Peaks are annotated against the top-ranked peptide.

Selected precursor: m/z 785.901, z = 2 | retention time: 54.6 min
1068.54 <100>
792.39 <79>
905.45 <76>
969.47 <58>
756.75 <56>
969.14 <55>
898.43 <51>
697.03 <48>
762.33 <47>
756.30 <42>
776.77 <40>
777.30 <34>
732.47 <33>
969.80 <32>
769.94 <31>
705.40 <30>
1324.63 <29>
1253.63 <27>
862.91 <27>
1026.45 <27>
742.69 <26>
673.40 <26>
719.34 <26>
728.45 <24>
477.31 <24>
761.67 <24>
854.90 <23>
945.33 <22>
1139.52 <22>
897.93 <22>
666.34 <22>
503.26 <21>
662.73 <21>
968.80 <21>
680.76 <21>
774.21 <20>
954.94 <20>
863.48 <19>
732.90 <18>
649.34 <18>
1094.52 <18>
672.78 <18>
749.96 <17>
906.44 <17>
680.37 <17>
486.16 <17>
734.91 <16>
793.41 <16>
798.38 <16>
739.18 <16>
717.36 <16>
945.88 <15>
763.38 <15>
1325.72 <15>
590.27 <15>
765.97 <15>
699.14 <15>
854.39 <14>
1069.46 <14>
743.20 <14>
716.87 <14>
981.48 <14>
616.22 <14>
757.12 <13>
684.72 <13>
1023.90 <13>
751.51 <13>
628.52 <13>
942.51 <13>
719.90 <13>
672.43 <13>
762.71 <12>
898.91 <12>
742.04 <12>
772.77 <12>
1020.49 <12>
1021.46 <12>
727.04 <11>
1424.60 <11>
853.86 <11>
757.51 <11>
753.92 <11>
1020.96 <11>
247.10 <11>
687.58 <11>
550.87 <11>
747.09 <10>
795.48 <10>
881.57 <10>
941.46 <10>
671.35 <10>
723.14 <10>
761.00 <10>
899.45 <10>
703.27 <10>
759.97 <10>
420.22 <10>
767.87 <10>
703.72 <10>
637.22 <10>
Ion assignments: y(4) (420.22); y(5) (477.31); y(6) (590.27); y(7) (705.40); y(8) (792.39); y(9) (905.45); y(10) (1068.54); y(11) (1139.52); y(12) (1253.63); y(13) (1324.63); b(2) (247.10); b(5) (503.26); b(6) (666.34); b(9) (981.48); b(10) (1094.52); b(14) (1424.60); b(5)-NH3 (486.16); b(6)-NH3 (649.34); b(7)-NH3 (762.33); parent-H2O 2+ (776.77); y(8) isotope (793.41); y(9) isotope (906.44); y(10) isotope (1069.46); y(13) isotope (1325.72)
Match: VFANAYLSDLGGCIK
Confidence in the match: 99%
Modified residues: none | Formula: C71H111N17O21S | Monoisotopic mass: 1569.7861 Da | From protein: Aldehyde dehydrogenase 1A1 (Aldh1a1, P24549)

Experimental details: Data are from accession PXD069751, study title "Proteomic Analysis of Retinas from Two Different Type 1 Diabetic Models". Origin (species): Mus musculus. Sample details: material: retina. Enzyme used for proteolysis: trypsin. Acquisition: CID on Orbitrap Eclipse. Low-resolution MS/MS; allow 0.5 m/z on fragment masses.